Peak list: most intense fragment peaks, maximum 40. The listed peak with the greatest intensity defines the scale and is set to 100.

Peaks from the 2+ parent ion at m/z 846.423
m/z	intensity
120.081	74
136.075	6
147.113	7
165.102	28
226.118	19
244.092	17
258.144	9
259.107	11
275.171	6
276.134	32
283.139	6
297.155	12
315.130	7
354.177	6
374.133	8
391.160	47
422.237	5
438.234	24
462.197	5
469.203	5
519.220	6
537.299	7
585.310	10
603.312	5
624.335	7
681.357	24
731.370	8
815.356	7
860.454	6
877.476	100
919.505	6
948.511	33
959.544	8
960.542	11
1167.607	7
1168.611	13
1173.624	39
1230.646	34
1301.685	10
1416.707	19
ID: FQDAGPQAPVGSVYQK, high, 99%
PTMs: none
Elemental formula: C76H114N20O24
Theoretical neutral mass: 1690.8315 Da
Matched intensity: 85%
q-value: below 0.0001
Observed mass: 1690.831 Da
Explained peaks: Imm-F 120.08 | Imm-Y 136.08 | y1 147.11 | int. PQ 226.12 | int. QD 244.09 | y2-NH3 258.14 | b2-NH3 259.11 | y2 275.17 | b2 276.13 | int. GPQ 283.14 | int. PQA 297.16 | int. QDA 315.13 | int. AGPQ 354.18 | b3-NH3 374.13 | b3 391.16 | y3 438.23 | b4 462.20 | b5 519.22 | y4 537.30 | int. PVGSVY 603.31 | y5 624.34 | y6 681.36 | y8-NH3 860.45 | y8 877.48 | y9 948.51 | y11 1173.62 | y12 1230.65 | y13 1301.69 | y14 1416.71

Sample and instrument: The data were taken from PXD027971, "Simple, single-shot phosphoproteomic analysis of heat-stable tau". The study's record names Macaca mulatta and Rattus norvegicus. Sample conditions: material: dorsolateral prefrontal cortex; time: 25.3 years of age; age group: aged; extract: heat-stable fraction, total lysate (unenriched). Enzymatic digestion was performed using trypsin. What were the spectra measured on? Q Exactive.